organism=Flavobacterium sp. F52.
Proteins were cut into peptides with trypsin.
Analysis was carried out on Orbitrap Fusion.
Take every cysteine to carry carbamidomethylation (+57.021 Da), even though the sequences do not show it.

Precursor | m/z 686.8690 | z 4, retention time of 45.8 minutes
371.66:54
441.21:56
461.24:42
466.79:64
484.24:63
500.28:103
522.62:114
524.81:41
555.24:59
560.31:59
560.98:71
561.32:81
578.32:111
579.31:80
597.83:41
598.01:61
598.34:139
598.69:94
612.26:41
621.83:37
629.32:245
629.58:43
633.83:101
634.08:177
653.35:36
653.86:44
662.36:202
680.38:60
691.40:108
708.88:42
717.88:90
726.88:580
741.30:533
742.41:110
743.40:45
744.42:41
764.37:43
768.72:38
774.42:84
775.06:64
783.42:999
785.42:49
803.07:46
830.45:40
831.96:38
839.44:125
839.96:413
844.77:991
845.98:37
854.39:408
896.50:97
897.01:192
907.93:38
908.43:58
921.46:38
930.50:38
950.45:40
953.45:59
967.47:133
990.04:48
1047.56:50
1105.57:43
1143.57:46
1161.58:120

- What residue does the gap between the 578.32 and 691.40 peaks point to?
  Measured gap 113.08 versus residue mass 113.08: a match to leucine or isoleucine (L/I).

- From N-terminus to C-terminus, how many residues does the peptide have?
  24 residues in total.

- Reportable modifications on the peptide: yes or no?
  No modifications to list.

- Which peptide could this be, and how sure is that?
  1) VIPIDDNGELIIEEFDKLLSDKTK (prob. 99%)

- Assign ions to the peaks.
  783.42 (y13²⁺); 844.77 (y22³⁺); 726.88 (y12²⁺); 839.96 (y14²⁺); 662.36 (y11²⁺); 897.01 (y15²⁺ iso1); 634.08 (y22⁴⁺ iso1); 1161.58 (y20²⁺); 522.62 (y13³⁺); 578.32 (y5); 691.40 (y6); 633.83 (y22⁴⁺); 896.50 (y15²⁺); 717.88 (y12-H2O²⁺); 774.42 (y13-H2O²⁺); 466.79 (y8²⁺); 598.01 (y15³⁺); 555.24 (PIDDN internal); 560.31 (y14³⁺); 953.45 (b9); 612.26 (PIDDNG internal); 597.83 (y10²⁺); 653.35 (b6)